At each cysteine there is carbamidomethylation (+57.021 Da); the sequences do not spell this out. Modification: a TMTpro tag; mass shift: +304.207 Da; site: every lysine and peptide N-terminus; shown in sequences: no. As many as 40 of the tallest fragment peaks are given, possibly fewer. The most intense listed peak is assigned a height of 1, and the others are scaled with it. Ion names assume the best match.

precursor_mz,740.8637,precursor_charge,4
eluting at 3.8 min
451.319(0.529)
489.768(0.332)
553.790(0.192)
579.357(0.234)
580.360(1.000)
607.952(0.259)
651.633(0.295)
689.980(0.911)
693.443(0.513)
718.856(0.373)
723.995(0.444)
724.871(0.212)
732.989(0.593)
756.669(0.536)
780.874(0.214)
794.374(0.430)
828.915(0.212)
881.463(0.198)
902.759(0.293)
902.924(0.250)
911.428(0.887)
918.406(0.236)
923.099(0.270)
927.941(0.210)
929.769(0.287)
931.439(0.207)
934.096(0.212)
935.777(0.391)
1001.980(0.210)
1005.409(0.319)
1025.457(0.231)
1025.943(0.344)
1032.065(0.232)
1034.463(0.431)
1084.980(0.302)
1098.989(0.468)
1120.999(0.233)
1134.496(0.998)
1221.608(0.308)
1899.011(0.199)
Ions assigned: y1 +K 451.319, y2 +E 580.360, y3 +I 693.443, y13²⁺ 927.941, b8²⁺ 553.790, b9 +D 1221.608, b11²⁺ +RA 724.871, b14²⁺ +EED 911.428, b14³⁺ 607.952, b15³⁺ +M 651.633, b16²⁺ +D 1034.463, b16³⁺ 689.980, b17²⁺ +E 1098.989, b17³⁺ 732.989, b18²⁺ +A 1134.496, b18³⁺ 756.669, b19³⁺ +I 794.374, b12-NH3²⁺ 780.874, b14-NH3²⁺ 902.924, b16-H2O²⁺ 1025.457, b16-NH3²⁺ 1025.943
Peptide matches: {"RESVASGDDRAEEDMDEAIEK": "99%"}
Calculated mass: 2959.4326 Da; Mass error: -2.3 ppm; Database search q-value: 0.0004; Protein match: Microtubule-associated protein 1B (MAP1B, P46821); Location: 990-1010; Species: Homo sapiens; Order not shown by the fragments: R1-D8, R10-A11, E12-D14

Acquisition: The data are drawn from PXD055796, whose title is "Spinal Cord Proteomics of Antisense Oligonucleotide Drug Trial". Organism(s): Homo sapiens. Conditions of this sample: run type: fraction series; material: spinal cord tissue; extract: high-pH reversed-phase peptide fraction; fraction: 23. The protease here was trypsin. Recorded with HCD fragmentation (instrument: Orbitrap Astral).